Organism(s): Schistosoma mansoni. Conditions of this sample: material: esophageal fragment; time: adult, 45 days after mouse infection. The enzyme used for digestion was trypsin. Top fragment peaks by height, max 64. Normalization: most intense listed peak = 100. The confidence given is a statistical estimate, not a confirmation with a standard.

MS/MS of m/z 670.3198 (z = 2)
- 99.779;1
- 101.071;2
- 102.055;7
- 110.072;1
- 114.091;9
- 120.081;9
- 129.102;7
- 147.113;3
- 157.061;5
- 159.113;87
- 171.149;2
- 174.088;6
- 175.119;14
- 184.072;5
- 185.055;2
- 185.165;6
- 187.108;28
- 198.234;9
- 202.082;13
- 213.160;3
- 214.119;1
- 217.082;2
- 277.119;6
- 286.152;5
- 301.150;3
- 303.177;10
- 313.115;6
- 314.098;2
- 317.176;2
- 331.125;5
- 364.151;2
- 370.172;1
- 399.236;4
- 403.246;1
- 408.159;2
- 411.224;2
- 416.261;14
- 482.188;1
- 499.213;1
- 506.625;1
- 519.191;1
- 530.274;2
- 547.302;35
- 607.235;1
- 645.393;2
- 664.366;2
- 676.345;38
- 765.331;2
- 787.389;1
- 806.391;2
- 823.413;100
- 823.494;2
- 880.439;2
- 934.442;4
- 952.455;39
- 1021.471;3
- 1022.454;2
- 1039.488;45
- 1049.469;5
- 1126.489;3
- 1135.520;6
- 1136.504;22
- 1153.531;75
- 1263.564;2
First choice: SVNSEFEMLQR, 99%
Mods: none | Formula: C56H90N16O20S | Precursor mass error: +0.9 ppm | Cleavages seen: 9 of 10 | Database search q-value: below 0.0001 | Precursor neutral mass: 1338.625 Da | Order not shown by the fragments: S1-V2
Labelled peaks: [(823.413, "y6"), (159.113, "a2"), (1153.531, "y9"), (1039.488, "y8"), (952.455, "y7"), (676.345, "y5"), (547.302, "y4"), (187.108, "b2"), (1136.504, "y9-NH3"), (175.119, "y1"), (416.261, "y3"), (202.082, "internal-NS"), (303.177, "y2"), (120.081, "imm F"), (102.055, "imm E"), (277.119, "internal-EF"), (174.088, "internal-NS-CO"), (313.115, "internal-NSE-H2O"), (1135.520, "y9-H2O"), (286.152, "y2-NH3"), (331.125, "internal-NSE"), (184.072, "internal-NS-H2O"), (934.442, "y7-H2O"), (399.236, "y3-NH3"), (1021.471, "y8-H2O"), (301.150, "b3"), (530.274, "y4-NH3"), (1022.454, "y8-NH3"), (217.082, "internal-SE"), (408.159, "internal-FEM"), (806.391, "y6-NH3"), (101.071, "imm Q"), (364.151, "internal-SEF"), (370.172, "b4-H2O"), (214.119, "internal-VN"), (499.213, "b5-H2O")]